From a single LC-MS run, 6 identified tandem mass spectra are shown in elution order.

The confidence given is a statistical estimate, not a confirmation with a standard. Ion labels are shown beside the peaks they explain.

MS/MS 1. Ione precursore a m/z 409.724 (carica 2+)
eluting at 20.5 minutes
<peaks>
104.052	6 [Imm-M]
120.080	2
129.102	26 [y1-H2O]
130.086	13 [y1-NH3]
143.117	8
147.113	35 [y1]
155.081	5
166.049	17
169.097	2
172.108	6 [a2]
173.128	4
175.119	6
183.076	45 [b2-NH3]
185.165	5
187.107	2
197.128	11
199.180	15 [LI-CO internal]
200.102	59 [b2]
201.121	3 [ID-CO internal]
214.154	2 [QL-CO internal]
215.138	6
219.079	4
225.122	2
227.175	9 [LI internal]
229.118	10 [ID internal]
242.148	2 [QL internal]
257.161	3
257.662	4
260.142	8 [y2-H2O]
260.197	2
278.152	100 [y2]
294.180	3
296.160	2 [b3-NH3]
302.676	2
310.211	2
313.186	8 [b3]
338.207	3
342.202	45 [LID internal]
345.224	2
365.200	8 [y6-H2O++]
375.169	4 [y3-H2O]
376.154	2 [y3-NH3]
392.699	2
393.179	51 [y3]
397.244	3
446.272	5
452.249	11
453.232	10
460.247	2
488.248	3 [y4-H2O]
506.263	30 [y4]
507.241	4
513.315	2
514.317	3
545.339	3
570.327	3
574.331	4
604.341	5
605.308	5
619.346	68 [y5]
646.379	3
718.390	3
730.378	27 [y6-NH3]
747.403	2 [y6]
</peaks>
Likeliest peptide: AQLIDMK
Certainty: high
Modifications: none
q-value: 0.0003

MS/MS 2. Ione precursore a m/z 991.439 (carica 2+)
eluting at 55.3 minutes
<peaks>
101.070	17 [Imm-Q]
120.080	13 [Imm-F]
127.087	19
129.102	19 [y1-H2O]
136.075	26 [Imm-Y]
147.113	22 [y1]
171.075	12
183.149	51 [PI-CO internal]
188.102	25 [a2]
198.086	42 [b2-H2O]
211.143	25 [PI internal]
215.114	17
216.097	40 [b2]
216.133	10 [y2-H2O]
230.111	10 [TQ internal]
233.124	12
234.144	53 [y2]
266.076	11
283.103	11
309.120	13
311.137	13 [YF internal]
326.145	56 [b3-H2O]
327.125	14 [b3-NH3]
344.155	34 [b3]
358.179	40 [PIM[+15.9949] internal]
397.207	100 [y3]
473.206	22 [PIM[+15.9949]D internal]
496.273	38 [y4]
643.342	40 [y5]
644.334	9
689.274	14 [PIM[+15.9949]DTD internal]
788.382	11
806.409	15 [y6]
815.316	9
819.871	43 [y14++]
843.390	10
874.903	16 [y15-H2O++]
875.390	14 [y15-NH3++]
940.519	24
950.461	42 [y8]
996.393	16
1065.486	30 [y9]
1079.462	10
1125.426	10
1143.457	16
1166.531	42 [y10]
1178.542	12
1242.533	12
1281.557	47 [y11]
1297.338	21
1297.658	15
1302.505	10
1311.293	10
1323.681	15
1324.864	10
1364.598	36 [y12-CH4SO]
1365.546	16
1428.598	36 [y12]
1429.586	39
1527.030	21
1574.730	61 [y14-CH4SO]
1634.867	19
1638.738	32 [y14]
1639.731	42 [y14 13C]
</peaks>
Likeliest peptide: NTQPIM[+15.9949]DTDGSYFVYSK
Certainty: high
Modifications: oxidation on M6
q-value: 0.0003

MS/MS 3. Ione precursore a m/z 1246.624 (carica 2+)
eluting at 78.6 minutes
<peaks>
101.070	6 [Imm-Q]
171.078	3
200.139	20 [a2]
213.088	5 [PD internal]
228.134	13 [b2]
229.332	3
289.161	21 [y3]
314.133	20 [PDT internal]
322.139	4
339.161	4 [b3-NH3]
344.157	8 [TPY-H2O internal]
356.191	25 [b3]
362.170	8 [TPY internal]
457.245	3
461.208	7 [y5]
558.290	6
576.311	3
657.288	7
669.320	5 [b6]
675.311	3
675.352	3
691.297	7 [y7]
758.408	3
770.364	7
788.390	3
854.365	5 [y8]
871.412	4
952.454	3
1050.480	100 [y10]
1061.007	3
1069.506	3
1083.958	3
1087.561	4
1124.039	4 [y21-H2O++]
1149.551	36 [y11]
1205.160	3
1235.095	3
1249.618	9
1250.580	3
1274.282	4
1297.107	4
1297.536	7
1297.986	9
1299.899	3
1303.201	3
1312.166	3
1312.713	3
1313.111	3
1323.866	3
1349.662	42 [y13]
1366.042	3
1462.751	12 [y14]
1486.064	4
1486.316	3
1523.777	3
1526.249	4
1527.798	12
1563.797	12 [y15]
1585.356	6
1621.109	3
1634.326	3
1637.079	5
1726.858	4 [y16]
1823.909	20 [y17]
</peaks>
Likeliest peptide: NLQPDTPYTITVVPVYTEGDGGR
Certainty: fairly high
Modifications: none
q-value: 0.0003

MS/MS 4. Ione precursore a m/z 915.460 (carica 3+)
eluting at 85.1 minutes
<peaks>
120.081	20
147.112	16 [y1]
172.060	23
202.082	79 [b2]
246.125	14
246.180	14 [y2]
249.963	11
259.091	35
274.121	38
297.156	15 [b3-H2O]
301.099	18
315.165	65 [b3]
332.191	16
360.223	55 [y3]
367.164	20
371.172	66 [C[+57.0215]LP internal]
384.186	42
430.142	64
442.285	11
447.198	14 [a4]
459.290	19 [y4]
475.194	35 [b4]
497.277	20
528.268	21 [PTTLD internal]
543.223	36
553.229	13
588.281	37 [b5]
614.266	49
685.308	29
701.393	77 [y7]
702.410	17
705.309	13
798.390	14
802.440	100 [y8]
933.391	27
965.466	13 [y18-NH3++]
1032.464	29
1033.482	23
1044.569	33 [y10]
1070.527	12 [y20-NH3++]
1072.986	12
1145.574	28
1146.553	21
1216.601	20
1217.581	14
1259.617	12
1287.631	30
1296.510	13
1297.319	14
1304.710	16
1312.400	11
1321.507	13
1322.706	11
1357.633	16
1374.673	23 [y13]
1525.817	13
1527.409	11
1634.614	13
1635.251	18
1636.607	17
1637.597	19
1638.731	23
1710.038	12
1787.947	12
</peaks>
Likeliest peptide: SNLC[+57.0215]LPIC[+57.0215]PTTLDNTEITGNAVNVK
Certainty: high
Modifications: carbamidomethylation on C4 and carbamidomethylation on C8
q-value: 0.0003

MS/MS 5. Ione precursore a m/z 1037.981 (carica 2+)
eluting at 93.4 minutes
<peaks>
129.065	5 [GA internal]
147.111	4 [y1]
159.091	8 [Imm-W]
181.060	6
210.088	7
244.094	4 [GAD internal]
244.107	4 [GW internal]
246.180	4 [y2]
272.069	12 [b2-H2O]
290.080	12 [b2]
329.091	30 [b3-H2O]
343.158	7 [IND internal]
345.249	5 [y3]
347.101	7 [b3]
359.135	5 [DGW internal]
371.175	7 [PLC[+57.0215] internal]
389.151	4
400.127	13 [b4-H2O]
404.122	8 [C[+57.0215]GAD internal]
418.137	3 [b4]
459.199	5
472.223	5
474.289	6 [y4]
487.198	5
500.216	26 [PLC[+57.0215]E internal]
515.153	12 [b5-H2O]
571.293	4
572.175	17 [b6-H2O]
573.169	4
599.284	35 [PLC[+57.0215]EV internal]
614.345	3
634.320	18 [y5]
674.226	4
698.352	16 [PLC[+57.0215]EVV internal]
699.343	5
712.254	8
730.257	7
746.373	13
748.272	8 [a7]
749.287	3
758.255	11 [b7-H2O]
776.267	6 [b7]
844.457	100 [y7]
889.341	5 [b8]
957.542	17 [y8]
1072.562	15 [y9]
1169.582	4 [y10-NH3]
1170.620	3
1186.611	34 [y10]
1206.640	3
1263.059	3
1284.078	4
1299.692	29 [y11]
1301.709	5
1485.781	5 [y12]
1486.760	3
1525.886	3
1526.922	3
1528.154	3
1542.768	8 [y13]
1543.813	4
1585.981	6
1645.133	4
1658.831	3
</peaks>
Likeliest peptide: EC[+57.0215]GADGWINDIPLC[+57.0215]EVVK
Certainty: high
Modifications: carbamidomethylation on C2 and carbamidomethylation on C14
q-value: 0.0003

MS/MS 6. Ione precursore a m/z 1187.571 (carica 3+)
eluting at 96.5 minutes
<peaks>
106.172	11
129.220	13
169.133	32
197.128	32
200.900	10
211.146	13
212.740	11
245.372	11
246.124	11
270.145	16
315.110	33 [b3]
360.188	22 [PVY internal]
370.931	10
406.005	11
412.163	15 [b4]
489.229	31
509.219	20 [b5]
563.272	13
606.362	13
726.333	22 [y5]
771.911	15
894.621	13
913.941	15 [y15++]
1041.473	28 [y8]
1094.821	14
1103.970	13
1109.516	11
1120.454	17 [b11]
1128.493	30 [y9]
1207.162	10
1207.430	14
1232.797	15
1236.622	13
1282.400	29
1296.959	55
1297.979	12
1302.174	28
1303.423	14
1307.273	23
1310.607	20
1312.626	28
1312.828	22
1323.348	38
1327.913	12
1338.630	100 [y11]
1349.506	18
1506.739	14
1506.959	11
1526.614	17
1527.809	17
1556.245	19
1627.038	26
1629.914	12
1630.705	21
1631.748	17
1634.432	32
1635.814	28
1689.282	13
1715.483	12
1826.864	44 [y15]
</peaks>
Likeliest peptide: C[+57.0215]GPPPPIDNGDITSLSLPVYEPLSSVEYQC[+57.0215]QK
Certainty: fairly high
Modifications: carbamidomethylation on C1 and carbamidomethylation on C30
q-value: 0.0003

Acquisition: The protease here was trypsin. MS instrument: LTQ Orbitrap Velos.